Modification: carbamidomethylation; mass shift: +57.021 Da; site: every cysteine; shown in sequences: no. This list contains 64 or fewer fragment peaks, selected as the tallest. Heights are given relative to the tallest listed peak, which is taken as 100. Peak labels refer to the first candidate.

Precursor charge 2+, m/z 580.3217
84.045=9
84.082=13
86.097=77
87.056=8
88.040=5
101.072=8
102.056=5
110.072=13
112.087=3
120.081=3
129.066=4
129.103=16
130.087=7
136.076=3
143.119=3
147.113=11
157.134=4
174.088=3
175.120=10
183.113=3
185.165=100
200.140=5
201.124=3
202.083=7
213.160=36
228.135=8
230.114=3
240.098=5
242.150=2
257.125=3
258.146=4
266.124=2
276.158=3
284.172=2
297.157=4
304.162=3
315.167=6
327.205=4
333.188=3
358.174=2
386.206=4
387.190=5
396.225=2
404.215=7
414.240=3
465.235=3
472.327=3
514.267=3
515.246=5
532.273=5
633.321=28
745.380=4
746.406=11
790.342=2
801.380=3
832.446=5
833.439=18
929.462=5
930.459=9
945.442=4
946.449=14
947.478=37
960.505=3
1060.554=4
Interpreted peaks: 84.05 (imm E-H2O), 84.08 (imm K-NH3), 86.10 (imm L/I), 87.06 (imm N), 101.07 (imm Q), 102.06 (imm E), 129.10 (y_1-H2O), 130.09 (y_1-NH3), 147.11 (y_1), 174.09 (int. NS-CO), 183.11 (int. SL-H2O), 185.17 (a_2), 200.14 (int. LN-CO), 201.12 (int. SL), 202.08 (int. NS), 213.16 (b_2), 228.14 (int. LN), 230.11 (int. TQ), 257.13 (int. QQ), 258.15 (y_2-H2O), 276.16 (y_2), 297.16 (int. LNS-H2O), 315.17 (int. LNS), 327.21 (b_3), 358.17 (int. TQQ), 386.21 (y_3-H2O), 387.19 (y_3-NH3), 396.23 (b_4-H2O), 404.22 (y_3), 414.24 (b_4), 465.24 (y_8-H2O++), 514.27 (y_4-H2O), 515.25 (y_4-NH3), 532.27 (y_4), 633.32 (y_5), 746.41 (y_6), 833.44 (y_7), 929.46 (y_8-H2O), 930.46 (y_8-NH3), 947.48 (y_8)
Peptide matches:
* VLNSLTQQEK (confidence 0.99)
PTMs: none
Calculated mass: 1158.6245 Da
Intensity explained: 82%
Bond coverage: 8 of 9
Protein: Golgi-specific brefeldin A-resistance guanine nucleotide exchange factor 1 (GBF1, Q92538)
Protein positions: 597-606
Organism: Homo sapiens
Precursor neutral mass: 1158.629 Da

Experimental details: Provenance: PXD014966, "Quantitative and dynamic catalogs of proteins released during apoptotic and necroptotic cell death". The sample was sourced from Homo sapiens. Conditions of this sample: time: 7 h; method: label-free. Enzymatic digestion was performed using trypsin. The experiment used HCD for fragmentation.